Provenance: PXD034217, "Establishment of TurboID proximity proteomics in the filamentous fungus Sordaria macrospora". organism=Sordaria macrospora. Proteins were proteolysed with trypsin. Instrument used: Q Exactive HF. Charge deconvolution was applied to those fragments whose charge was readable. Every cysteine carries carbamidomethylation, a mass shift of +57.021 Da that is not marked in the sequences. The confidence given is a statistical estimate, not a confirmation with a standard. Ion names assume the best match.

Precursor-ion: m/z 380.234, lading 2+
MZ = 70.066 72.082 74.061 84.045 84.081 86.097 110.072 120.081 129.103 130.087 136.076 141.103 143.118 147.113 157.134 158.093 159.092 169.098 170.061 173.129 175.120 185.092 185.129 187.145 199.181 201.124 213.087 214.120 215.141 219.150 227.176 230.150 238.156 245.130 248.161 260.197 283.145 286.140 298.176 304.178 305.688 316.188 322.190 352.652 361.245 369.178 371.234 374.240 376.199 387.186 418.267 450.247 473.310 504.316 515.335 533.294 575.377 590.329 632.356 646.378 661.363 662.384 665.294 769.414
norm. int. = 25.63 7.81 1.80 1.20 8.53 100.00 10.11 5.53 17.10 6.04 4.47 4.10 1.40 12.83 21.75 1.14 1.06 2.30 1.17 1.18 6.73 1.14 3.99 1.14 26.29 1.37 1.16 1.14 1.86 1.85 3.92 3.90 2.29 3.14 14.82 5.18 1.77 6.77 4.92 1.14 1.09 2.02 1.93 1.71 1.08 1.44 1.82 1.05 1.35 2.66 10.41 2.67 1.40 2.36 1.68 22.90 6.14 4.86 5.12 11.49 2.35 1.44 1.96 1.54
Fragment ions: 74.061 [T immonium], 84.081 [K-NH3 immonium], 86.097 [L/I immonium], 129.103 [y1-H2O], 130.087 [y1-NH3], 147.113 [y1], 187.145 [int(LT-CO)], 199.181 [a2], 201.124 [y4-NH3²⁺], 215.141 [int(LT)], 227.176 [b2], 230.150 [y2-H2O], 248.161 [y2], 286.140 [int(LDG)], 361.245 [y3], 387.186 [int(DGLT)], 418.267 [y4], 533.294 [y5], 646.378 [y6]
Putative peptide: LLDGLTK
Assignment confidence: 0.70
Competing matches: IIDGLTK (0.30)
These differ only by I and L, which have the same mass.